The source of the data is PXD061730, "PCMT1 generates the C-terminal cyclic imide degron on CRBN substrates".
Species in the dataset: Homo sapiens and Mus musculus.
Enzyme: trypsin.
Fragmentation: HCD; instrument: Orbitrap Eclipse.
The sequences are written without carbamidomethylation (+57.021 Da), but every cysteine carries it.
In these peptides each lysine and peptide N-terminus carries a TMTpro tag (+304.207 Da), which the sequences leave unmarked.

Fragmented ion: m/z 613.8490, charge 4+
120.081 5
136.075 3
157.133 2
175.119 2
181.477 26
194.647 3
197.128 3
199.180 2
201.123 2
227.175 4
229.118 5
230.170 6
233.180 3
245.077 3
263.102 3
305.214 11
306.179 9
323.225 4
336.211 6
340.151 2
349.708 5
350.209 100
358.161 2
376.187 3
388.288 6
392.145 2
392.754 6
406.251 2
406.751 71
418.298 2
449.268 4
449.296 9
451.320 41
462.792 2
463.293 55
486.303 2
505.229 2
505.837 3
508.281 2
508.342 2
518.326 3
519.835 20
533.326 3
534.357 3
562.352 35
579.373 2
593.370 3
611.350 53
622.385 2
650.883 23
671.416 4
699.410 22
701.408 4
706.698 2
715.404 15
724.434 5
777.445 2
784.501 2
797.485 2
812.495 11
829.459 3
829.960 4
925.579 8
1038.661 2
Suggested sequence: SGLHIIIFDEIDAICK (99%)
Modified residues: only the fixed ones
Chemical formula: C99[13C]14H184N22[15N]4O31S
Share of listed intensity explained: 82%
Bonds covered: 13 of 15
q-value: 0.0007
Precursor neutral mass: 2451.367 Da
Specificity: one end was not made by the enzyme
Marked peaks:
b4++ 350.21
b5++ 406.75
b6++ 463.29
y2 611.35
y1 451.32
b3 562.35
b9++ 650.88
b4 699.41
b7++ 519.84
b10++ 715.40
b5 812.50
cleaved tag 305.21
y2++ 306.18
b6 925.58
imm(F) 120.08
y3 724.43
internal ID 229.12
b12++ isotope 829.96
a4 671.42
b2 449.27
internal II 227.18
internal IFD 376.19
a3 534.36
internal DE 245.08
b8++ 593.37
internal FD 263.10
b12++ 829.46
b7 1038.66
internal FDE 392.15
internal IFDE 505.23
internal ID-CO 201.12
internal DEI 358.16
internal II-CO 199.18
a5 784.50
internal DEI-H2O 340.15